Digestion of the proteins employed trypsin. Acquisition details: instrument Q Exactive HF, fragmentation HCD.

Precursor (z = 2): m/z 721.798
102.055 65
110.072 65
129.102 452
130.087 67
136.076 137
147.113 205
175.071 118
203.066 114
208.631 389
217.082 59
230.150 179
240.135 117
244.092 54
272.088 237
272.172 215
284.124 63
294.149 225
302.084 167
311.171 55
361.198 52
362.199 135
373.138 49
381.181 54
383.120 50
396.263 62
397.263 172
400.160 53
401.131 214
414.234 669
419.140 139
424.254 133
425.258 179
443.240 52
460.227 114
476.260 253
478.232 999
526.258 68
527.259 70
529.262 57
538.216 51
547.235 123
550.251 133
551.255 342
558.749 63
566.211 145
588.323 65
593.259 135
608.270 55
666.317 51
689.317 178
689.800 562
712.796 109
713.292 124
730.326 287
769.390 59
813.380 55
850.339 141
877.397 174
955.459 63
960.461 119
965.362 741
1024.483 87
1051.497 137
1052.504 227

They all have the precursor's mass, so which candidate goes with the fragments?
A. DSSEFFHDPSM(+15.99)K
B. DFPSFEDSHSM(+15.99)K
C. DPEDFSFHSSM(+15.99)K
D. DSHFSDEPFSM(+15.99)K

A
For the b and y ions, the match counts are 13 for A, 3 for B, 3 for C and 4 for D.

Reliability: very high
Labelled peaks:
imm. E: 102.055
imm. H: 110.072
y(1)-H2O: 129.102
y(1)-NH3: 130.087
y(1): 147.113
a(2): 175.071
b(2): 203.066
int(SE): 217.082
y(2)-CH4SO: 230.150
b(3)-H2O: 272.088
y(2): 294.149
y(3): 381.181
int(FHD): 400.160
b(4)-H2O: 401.131
y(4)-CH4SO: 414.234
b(4): 419.140
y(4)-H2O: 460.227
y(4): 478.232
y(5)-CH4SO: 529.262
a(5): 538.216
b(5): 566.211
y(5): 593.259
parent-CH4SO^2: 689.800
parent-H2O^2: 712.796
b(6): 713.292
y(6): 730.326
b(7): 850.339
y(7): 877.397
y(8)-CH4SO: 960.461
b(8): 965.362